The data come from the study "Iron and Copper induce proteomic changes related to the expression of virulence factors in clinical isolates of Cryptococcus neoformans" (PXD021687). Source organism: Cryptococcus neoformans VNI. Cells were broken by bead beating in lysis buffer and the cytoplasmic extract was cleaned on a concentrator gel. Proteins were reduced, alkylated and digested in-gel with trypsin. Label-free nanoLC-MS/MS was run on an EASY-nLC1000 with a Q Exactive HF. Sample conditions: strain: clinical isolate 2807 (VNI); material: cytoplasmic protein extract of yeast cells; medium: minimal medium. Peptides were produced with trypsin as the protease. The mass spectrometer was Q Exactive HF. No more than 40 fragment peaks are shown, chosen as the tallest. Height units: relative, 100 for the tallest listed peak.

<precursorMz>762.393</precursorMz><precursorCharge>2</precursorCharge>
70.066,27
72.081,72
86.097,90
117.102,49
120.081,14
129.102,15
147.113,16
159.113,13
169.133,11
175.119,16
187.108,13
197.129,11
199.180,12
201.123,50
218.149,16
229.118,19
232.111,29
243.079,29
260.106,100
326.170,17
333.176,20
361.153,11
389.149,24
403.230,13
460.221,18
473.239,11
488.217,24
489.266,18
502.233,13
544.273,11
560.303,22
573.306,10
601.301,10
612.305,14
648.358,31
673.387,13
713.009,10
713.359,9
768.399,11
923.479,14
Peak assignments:
72.081 → Imm-V
86.097 → Imm-L/I
129.102 → y1-H2O
147.113 → y1
201.123 → y2-NH3
218.149 → y2
229.118 → DL internal
232.111 → a2
260.106 → b2
333.176 → y3
389.149 → C(cam)DL internal
460.221 → a4
488.217 → b4
489.266 → y5
502.233 → C(cam)DLI internal
560.303 → y6
573.306 → a5
601.301 → b5
673.387 → y7
923.479 → y9
Proposed sequence: VC(cam)DLISYIAGVDAK
Confidence: 99%
Close rivals: -
Molecular formula: C67H110N16O22S | Calculated mass: 1522.7701 Da | Matched intensity: 64% | Protein match: Glyceraldehyde-3-phosphate dehydrogenase (CNAG_06699, J9VRH1) | Residues: 324-337